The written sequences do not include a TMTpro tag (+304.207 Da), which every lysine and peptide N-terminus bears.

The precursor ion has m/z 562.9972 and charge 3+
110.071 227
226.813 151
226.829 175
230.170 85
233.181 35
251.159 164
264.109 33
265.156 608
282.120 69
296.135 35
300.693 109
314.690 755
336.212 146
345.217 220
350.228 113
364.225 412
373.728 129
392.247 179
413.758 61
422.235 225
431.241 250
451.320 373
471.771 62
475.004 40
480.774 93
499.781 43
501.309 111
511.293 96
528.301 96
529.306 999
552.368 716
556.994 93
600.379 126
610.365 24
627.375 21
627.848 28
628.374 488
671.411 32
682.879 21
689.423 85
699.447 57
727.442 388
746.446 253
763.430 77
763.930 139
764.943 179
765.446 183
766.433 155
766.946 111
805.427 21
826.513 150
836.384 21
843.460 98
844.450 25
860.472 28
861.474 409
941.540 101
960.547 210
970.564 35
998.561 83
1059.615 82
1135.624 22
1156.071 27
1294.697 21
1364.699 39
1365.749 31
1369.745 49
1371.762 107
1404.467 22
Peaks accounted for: 451.320 y1 +K, 552.368 y2 +T, 689.423 y3 +H, 345.217 y3^2, 746.446 y4 +G, 373.728 y4^2, 861.474 y5 +N[Deamidated], 431.241 y5^2, 960.547 y6 +V, 480.774 y6^2, 1059.615 y7 +V, 392.247 b1 +S, 529.306 b2 +H, 265.156 b2^2, 628.374 b3 +V, 314.690 b3^2, 727.442 b4 +V, 364.225 b4^2, 826.513 b5 +V, 413.758 b5^2, 941.540 b6 +N[Deamidated], 998.561 b7 +G, 499.781 b7^2, 1135.624 b8 +H, 671.411 y3-H2O, 336.212 y3-H2O^2, 843.460 y5-H2O, 844.450 y5-NH3, 422.235 y5-H2O^2, 471.771 y6-H2O^2, 511.293 b2-H2O, 610.365 b3-H2O, 501.309 a2, 600.379 a3, 699.447 a4, 970.564 a7, 556.994 p-H2O^3, 296.135 internal GHT, 110.071 Imm-H
Top hit: SHVVVN[Deamidated]GHTK
Probability correct: 0.99
PTMs: deamidation on N6
Elemental formula: C62[13C]14H125N17[15N]4O21
Monoisotopic mass: 1685.9710 Da
Error: -0.7 ppm
Stretches of unproven order: none

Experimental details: The proteins underwent trypsin digestion. Mass spectrometer used: Orbitrap Fusion Lumos.